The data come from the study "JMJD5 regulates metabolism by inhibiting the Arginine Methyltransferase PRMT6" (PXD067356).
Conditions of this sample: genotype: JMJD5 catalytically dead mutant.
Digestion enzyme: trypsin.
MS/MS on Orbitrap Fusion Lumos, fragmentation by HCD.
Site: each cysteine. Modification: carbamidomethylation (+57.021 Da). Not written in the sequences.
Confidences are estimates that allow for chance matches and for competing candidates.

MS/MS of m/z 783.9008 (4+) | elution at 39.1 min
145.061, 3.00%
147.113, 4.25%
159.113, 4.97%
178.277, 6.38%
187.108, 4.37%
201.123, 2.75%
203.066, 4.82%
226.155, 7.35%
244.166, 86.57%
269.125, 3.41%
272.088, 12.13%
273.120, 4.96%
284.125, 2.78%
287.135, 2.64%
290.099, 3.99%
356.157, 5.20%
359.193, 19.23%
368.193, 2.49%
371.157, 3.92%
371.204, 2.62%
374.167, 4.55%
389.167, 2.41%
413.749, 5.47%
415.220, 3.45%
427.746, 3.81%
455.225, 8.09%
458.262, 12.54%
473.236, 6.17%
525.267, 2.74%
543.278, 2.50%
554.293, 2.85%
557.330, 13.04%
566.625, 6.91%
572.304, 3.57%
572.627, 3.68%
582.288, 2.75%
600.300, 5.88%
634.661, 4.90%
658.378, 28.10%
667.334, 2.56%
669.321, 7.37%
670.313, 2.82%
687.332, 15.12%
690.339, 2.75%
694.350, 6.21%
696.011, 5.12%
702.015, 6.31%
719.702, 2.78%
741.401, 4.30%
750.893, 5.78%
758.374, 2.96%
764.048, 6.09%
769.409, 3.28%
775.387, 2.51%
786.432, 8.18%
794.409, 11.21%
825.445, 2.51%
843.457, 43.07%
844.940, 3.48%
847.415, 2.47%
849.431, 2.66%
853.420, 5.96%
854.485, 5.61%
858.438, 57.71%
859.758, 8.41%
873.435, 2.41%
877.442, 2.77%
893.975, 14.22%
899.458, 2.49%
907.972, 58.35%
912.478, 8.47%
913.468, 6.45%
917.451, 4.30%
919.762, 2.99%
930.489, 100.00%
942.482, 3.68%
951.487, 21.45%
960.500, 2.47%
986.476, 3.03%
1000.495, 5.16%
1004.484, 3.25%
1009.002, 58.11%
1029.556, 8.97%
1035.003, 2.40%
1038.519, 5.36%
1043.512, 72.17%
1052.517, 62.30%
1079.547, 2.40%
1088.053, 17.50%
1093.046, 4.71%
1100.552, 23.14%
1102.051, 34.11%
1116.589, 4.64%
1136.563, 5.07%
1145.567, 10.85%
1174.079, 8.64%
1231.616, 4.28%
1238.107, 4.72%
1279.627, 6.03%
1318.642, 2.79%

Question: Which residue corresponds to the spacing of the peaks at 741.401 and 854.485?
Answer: The residue matching the gap of 113.084 is leucine or isoleucine (L/I), residue mass 113.084.

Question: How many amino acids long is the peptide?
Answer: A total of 29 residues.

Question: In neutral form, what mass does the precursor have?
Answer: 3131.574 Da, from (m/z − 1.00728) × 4.

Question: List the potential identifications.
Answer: IGQARNTLMDMRLSQVSDSVSGQTVVDPK
Estimated confidence: almost certain

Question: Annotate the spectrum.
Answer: internal-SG (145.061), y1 (147.113), internal-VS-CO (159.113), internal-VS (187.108), internal-LS (201.123), internal-SD (203.066), y2-H2O (226.155), y2 (244.166), internal-GQT-H2O (269.125), internal-SDS-H2O (272.088), internal-SGQ (273.120), internal-GQT (287.135), internal-SDS (290.099), y3 (359.193), b7++ (371.204), internal-SGQT (374.167), internal-VSDS (389.167), internal-TVVD (415.220), b8++ (427.746), y4 (458.262), y5 (557.330), b15+++ (572.627), b17+++ (634.661), y6 (658.378), b12++ (694.350), b19+++ (702.015), b7 (741.401), b13++ (750.893), b21+++ (764.048), y7-NH3 (769.409), y7 (786.432), b14++ (794.409), y8-H2O (825.445), y8 (843.457), b15-H2O++ (849.431), b8 (854.485), b15++ (858.438), b16-NH3++ (899.458), b16++ (907.972), y9-H2O (912.478), y9-NH3 (913.468), y9 (930.489), b17-H2O++ (942.482), b17++ (951.487), b18-NH3++ (1000.495), b18++ (1009.002), y10 (1029.556), b19-H2O++ (1043.512), b19++ (1052.517), b20-H2O++ (1093.046), b10 (1100.552), b20++ (1102.051), y11 (1116.589), b21-H2O++ (1136.563), b21++ (1145.567), b22++ (1174.079), b23++ (1238.107), b24-H2O++ (1279.627), y13 (1318.642)

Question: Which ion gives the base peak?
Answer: The signal at m/z 930.489 corresponds to y9, namely the last 9 residues (SGQTVVDPK), charge 1+.

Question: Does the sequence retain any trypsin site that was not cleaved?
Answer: Uncut after R5 and R12; total 2.

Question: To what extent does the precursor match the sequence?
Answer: Using the theoretical m/z of 783.8999, one obtains an error of +1.2 ppm.

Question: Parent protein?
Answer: Pre-mRNA-processing factor 6 (PRPF6, O94906, Homo sapiens), residues 243 to 271 (other genes whose proteins hold it: 1).